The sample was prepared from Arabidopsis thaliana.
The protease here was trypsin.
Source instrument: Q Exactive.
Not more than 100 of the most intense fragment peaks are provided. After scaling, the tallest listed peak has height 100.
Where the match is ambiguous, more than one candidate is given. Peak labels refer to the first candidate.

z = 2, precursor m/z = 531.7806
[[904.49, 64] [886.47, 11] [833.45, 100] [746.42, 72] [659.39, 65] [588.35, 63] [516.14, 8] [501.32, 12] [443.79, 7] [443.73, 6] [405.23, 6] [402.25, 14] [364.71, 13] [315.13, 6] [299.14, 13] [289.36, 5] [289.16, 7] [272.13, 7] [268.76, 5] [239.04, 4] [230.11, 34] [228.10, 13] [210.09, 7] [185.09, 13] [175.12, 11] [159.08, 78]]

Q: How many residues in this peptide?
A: Length: 11 residues.

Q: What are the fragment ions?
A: 159.08 (b2); 175.12 (y1); 230.11 (b3); 299.14 (b4-H2O); 364.71 (y7-H2O++); 402.25 (y3); 501.32 (y4); 588.35 (y5); 659.39 (y6); 746.42 (y7); 833.45 (y8); 886.47 (y9-H2O); 904.49 (y9)

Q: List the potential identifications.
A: SAASSASVQVR
Confidence: 0.99

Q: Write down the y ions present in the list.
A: y1, y3, y4, y5, y6, y7, y8 and y9.

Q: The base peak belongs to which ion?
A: mz=833.45; ion=y8; description=the last 8 residues (SSASVQVR), charge 1+

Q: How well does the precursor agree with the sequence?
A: +0.1 ppm, based on a calculated m/z of 531.7805.